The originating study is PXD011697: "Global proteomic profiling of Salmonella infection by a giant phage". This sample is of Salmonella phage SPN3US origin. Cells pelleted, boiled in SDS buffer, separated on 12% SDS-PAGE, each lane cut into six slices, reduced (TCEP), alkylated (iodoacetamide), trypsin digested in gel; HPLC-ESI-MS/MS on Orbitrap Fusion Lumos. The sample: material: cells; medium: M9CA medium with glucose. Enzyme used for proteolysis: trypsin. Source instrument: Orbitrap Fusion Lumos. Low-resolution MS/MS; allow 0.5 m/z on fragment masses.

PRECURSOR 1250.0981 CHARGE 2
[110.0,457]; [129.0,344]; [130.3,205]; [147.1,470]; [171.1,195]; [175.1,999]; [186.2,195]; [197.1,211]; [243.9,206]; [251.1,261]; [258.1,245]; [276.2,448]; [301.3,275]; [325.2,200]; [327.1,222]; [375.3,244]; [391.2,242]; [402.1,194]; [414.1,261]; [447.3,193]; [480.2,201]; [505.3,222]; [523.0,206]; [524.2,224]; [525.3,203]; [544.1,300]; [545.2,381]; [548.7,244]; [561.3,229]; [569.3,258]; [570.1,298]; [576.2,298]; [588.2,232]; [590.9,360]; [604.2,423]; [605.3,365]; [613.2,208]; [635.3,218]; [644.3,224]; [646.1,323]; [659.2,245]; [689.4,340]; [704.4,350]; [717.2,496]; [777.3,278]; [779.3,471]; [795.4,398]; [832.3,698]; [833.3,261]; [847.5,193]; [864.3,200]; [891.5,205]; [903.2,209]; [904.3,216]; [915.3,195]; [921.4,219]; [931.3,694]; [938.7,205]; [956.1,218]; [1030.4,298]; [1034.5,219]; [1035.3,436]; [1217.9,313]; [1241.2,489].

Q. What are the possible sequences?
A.
1) AMTYHLDVVSAEQQM(ox)FSGLVEK, very strong, 99%

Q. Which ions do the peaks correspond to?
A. 147.1 [y1]; 276.2 [y2]; 375.3 [y3]; 545.2 [y5]; 779.3 [y7]; 604.2 [b5]; 717.2 [b6]; 832.3 [b7]; 931.3 [b8]; 1030.4 [b9]; 659.2 [b12++]; 129.0 [y1-H2O]; 258.1 [y2-H2O]; 175.1 [a2]; 576.2 [a5]; 1241.2 [precursor-H2O++]; 110.0 [immonium H]; 833.3 [b7 isotope]